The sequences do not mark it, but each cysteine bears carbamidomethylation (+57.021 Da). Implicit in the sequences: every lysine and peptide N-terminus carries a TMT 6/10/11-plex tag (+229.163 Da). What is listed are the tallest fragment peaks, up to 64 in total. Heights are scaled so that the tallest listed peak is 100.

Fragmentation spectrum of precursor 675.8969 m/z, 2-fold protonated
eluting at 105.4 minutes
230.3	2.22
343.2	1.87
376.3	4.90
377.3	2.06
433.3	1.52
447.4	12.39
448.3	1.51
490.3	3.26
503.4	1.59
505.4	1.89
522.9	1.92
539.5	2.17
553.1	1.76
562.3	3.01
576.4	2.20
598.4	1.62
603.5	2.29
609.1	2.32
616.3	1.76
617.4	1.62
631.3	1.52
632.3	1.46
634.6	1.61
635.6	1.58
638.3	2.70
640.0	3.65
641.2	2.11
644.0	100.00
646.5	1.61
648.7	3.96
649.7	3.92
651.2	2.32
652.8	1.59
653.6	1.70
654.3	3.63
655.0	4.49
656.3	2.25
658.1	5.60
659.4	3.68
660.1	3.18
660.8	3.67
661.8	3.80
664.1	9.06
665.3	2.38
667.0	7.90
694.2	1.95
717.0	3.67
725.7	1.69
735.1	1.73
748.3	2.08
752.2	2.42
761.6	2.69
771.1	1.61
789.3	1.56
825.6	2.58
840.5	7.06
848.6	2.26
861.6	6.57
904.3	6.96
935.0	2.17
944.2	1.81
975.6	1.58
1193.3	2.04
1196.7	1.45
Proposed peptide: LM[Oxidation]LWDAK
Estimated confidence: high
Mods: oxidation on M2
Molecular formula: C57[13C]8H105N11[15N]2O15S
Precursor mass error: +0.7 ppm
Share of listed intensity explained: 15%
Source protein: E3 ubiquitin-protein ligase UBR1 (UBR1, Q8IWV7)
Residues: 355-361
Species: Homo sapiens
Neutral mass: 1349.779 Da
Annotated peaks:
- 376.3: y1
- 447.4: y2
- 448.3: y2 iso1
- 490.3: b2
- 562.3: y3
- 603.5: b3
- 667.0: precursor-H2O^2
- 748.3: y4
- 861.6: y5

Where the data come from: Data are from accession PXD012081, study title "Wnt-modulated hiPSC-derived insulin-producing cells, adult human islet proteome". Sample origin: Homo sapiens. The sample: run type: fraction series; material: hiPSC-derived pancreatic endocrine cells and adult pancreatic islets (mixed in TMT pool); extract: basic pH reversed-phase peptide fraction. Digestion protease: trypsin. Mass spectrometer: Orbitrap Fusion. Fragmentation method: CID. Low-resolution MS/MS; allow 0.5 m/z on fragment masses.